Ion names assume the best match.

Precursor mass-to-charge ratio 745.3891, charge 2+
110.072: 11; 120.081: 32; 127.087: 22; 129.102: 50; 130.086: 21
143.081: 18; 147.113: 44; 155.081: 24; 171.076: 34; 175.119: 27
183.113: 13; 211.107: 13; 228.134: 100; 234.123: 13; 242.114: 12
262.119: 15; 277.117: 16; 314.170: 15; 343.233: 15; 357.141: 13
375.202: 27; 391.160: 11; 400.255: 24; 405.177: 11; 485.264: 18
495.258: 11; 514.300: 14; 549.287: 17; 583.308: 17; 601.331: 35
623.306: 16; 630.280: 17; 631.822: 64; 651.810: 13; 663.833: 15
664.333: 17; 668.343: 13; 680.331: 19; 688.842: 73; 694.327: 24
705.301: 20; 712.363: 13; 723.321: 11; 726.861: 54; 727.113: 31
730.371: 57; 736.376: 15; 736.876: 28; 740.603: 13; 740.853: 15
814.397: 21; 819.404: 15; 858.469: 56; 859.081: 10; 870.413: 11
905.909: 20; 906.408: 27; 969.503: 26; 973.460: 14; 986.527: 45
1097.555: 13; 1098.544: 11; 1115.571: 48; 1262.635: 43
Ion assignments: 147.113 [y1 +K] | 343.233 [y3 +PV] | 400.255 [y4 +G] | 514.300 [y5 +N] | 601.331 [y6 +S] | 730.371 [y7 +E] | 858.469 [y8 +K] | 986.527 [y9 +Q] | 1115.571 [y10 +E] | 1262.635 [y11 +F] | 631.822 [y11++] | 688.842 [y12++ +N] | 228.134 [b2 +IN] | 375.202 [b3 +F] | 129.102 [y1-H2O] | 130.086 [y1-NH3] | 712.363 [y7-H2O] | 969.503 [y9-NH3] | 1097.555 [y10-H2O] | 1098.544 [y10-NH3] | 549.287 [y10-H2O++] | 623.306 [y11-NH3++] | 680.331 [y12-NH3++] | 211.107 [b2-NH3] | 736.376 [precursor-H2O++] | 736.876 [precursor-NH3++] | 127.087 [int. GP-CO] | 155.081 [int. GP] | 234.123 [int. NF-CO] | 262.119 [int. NF] | 277.117 [int. FE] | 391.160 [int. NFE] | 405.177 [int. FEQ] | 120.081 [F immonium]
Peptide call: INFEQKESNGPVK 0.99
Modifications: none; Mass error: +4.3 ppm; Share of listed intensity explained: 65%; Cleavages seen: 11 of 12; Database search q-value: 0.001; Source protein: Superoxide dismutase [Cu-Zn] (SOD1, P00441); Residues: 19-31; Measured neutral mass: 1488.764 Da; Peptide ends: one end was not made by the enzyme

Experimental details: Sample from Homo sapiens. Proteolysis was carried out with trypsin. Instrument and fragmentation method: Q Exactive, HCD.